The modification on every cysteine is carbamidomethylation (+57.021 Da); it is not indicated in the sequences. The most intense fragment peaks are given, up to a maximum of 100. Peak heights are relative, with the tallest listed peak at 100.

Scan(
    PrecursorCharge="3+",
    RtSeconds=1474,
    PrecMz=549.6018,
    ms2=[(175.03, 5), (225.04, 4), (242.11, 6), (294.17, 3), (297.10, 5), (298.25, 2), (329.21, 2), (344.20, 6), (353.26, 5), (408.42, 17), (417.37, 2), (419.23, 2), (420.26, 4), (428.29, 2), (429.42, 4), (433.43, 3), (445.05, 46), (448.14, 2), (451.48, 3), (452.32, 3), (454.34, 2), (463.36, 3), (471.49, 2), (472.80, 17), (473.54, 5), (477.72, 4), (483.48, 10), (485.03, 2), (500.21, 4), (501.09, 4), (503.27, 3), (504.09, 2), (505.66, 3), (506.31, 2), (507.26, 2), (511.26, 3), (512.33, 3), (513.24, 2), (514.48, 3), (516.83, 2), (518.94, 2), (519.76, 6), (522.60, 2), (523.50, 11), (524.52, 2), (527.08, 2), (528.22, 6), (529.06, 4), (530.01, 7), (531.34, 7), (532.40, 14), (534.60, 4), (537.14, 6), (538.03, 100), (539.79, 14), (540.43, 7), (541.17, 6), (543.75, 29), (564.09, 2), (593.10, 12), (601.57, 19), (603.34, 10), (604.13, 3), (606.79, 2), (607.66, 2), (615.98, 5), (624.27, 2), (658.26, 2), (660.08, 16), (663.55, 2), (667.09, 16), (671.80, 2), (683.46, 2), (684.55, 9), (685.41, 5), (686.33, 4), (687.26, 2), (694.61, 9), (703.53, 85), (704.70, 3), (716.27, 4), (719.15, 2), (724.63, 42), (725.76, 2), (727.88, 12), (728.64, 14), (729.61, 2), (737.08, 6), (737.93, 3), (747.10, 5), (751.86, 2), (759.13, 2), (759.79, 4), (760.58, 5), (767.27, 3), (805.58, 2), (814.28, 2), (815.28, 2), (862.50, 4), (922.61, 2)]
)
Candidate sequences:
1) QADMQEEKNRIER	0.99
PTMs: none | Calculated mass: 1645.7842 Da | Backbone bonds with an ion: 7 of 12 | Protein match: Puromycin-sensitive aminopeptidase (Npepps, Q11011) | Protein positions: 770-782 | Precursor neutral mass: 1645.784 Da
Assignments: 175.03 y1, 408.42 y6 2+, 445.05 y10 3+, 472.80 y7 2+, 483.48 y11 3+, 538.03 b9 2+, 543.75 p-H2O 3+, 601.57 y9 2+, 667.09 y10 2+, 703.53 b6, 704.70 b6 iso1, 724.63 y11 2+, 727.88 b12-H2O 2+

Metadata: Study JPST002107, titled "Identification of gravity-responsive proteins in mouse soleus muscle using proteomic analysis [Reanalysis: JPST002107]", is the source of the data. Taxon: Mus musculus. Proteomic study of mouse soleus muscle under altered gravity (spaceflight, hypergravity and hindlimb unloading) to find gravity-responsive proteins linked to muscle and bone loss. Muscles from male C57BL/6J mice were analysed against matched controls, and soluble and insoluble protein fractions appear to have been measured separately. Sample conditions: strain: C57BL/6J; material: soleus muscle; treatment: hypergravity. enzyme=trypsin. Acquisition instrument: LTQ Orbitrap Elite. The fragment scans are low resolution (about ±0.5 m/z).